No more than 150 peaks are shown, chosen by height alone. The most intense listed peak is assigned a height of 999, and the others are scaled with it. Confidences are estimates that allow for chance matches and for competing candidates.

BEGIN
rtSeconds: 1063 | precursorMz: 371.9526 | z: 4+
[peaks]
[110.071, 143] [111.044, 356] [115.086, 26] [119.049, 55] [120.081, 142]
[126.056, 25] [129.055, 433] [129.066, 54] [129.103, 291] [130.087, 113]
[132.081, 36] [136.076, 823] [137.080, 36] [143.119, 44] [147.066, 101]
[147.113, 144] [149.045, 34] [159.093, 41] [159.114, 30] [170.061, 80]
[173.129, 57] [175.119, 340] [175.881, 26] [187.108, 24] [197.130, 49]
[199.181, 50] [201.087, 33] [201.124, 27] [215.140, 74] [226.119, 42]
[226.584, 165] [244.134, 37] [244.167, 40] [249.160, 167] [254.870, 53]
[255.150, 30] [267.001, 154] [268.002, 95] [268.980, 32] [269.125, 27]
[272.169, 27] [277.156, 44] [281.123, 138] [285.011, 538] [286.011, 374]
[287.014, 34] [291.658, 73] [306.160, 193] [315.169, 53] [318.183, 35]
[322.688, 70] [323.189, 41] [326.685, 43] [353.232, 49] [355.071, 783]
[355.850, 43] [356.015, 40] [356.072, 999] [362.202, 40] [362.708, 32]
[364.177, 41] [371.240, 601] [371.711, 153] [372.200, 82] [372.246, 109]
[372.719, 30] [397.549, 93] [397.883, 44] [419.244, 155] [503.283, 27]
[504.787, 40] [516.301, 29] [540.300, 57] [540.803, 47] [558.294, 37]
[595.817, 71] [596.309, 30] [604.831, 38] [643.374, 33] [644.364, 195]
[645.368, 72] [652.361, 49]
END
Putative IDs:
1) YLEALDKHDRPK (confidence 99%)
Modified residues: none
Chemical formula: C66H105N19O20
Precursor mass error: +2.0 ppm
Explained intensity: 21%
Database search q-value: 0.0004
Measured neutral mass: 1483.781 Da
Residues the ladder does not order: Y1-L2, L5-K7, H8-R10
Peak annotations: [(136.076, "Imm-Y"), (129.103, "y1-H2O"), (249.160, "a2"), (147.113, "y1"), (110.071, "Imm-H"), (130.087, "y1-NH3"), (595.817, "y10-H2O^2+"), (540.300, "y9^2+"), (652.361, "y5"), (540.803, "y9^2+ iso1"), (277.156, "b2"), (326.685, "y5^2+"), (504.787, "y8^2+"), (244.167, "y2"), (604.831, "y10^2+"), (137.080, "Imm-Y iso1"), (596.309, "y10-NH3^2+")]

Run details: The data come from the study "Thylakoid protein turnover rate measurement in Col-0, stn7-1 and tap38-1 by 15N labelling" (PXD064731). This one is from Arabidopsis thaliana. Sample conditions: strain: Col-0; genotype: wild type; treatment: 15N metabolic labelling. Protein digestion was performed with trypsin. The spectra come from Orbitrap Exploris 240, and fragmentation was by HCD.